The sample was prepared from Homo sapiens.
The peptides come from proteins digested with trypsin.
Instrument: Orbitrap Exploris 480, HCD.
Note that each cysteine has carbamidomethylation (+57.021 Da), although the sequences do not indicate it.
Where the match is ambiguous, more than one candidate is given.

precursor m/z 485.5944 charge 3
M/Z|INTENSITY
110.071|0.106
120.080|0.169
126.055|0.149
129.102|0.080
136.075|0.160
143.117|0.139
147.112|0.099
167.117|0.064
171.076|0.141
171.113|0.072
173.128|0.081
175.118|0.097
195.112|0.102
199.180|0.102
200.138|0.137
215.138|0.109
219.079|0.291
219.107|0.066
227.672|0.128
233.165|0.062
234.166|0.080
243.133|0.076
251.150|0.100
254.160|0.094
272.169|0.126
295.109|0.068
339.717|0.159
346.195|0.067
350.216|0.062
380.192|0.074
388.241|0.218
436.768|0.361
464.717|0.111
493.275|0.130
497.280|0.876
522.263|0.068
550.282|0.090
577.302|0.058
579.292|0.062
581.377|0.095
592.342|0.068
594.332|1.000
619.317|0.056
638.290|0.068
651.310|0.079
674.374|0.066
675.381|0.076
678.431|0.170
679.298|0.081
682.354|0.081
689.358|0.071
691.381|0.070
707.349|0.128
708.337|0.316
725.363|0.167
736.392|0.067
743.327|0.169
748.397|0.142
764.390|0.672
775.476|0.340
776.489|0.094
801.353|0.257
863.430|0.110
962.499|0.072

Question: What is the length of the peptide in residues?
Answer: Peptide length = 13 residues.

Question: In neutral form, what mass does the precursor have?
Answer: The neutral mass is 1453.761 Da, from (m/z − 1.00728) × 3.

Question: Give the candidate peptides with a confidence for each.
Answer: LELHVDGPPPRPQ
How sure: 0.99

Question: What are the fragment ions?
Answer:
y5: 594.332
y4: 497.280
b7: 764.390
b4: 493.275
y8: 863.430
a2: 215.138
immonium H: 110.071
y10(2+): 550.282
b2: 243.133
internal ELH: 380.192
y9: 962.499
b6-H2O: 689.358
y6: 691.381
b5: 592.342
y6(2+): 346.195
a7: 736.392
internal LHV: 350.216
y5-NH3: 577.302

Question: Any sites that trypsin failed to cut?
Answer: The peptide contains none.

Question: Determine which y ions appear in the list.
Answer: y4, y5, y6, y8, y9 and y10.

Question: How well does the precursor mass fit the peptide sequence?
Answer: We calculate m/z 485.5965, so the error is -4.4 ppm.